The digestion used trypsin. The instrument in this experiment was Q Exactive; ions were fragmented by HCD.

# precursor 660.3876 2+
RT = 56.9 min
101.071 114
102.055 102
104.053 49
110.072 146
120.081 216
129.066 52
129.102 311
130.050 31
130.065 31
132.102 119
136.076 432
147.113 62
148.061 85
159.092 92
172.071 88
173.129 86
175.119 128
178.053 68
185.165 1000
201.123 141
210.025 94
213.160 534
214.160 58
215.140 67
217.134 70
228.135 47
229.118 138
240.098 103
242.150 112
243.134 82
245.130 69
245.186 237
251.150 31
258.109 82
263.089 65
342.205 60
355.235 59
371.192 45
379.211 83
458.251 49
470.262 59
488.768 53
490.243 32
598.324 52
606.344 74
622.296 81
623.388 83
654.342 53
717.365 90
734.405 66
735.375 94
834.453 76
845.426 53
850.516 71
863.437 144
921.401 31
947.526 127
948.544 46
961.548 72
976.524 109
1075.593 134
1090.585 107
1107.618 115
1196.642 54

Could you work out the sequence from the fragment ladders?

The 2+ precursor ion, m/z 660.3876, has neutral mass 1318.761 Da.

y ladder as read from the C-terminus, with water plus a proton (19.018) as the base:
y1 132.102: +113.084 = L/I
y2 245.186: +113.084 = L/I
y? 623.388: +378.202 = an unread stretch
y? 850.516: +227.128 = possibly A + R, or L/I + N, or Q + V
y? 1107.618: +257.102 = possibly A + W, or C(+57.02) + P, or E + Q
From the last y ion up to MH+: 212.15 = possibly L/I + V

b ions in order from the N-terminus, measured from a proton (1.007):
b2 213.160: +212.153 = possibly L/I + V
b3 342.205: +129.045 = E
b4 470.262: +128.057 = Q
b? 834.453: +364.191 = an unread stretch
b? 947.526: +113.073 = L/I
b? 1075.593: +128.067 = Q
MH+ - H2O - last b ion: 226.16 = a gap consistent with L/I + L/I

b 834.453 plus y 623.388 differs from the neutral mass plus two protons by 137.07 = H

Combined: [212.153 Da]EQ[227.128 Da]HLQLL. These steps give only the mass of each gap. Each L may be isoleucine.

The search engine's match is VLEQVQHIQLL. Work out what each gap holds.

212.153: VL, 212.152 by calculation
227.128: VQ, 227.127 by calculation
Peptide mass: 1318.761 Da (calculated).

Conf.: 0.99
Annotated peaks: {"y1": 132.102, "y2": 245.186, "y5": 623.388, "y7": 850.516, "y9": 1107.618, "b2": 213.160, "b3": 342.205, "b4": 470.262, "b7": 834.453, "b8": 947.526, "b9": 1075.593, "y3-H2O": 355.235, "y8-NH3": 961.548, "y9-NH3": 1090.585, "a2": 185.165, "int. LE-CO": 215.140, "int. QV": 228.135, "int. EQ-H2O": 240.098, "int. IQ": 242.150, "int. LE": 243.134, "int. HI": 251.150, "int. EQ": 258.109, "int. LEQ": 371.192, "int. QHI": 379.211, "immonium Q": 101.071, "immonium E": 102.055, "immonium H": 110.072}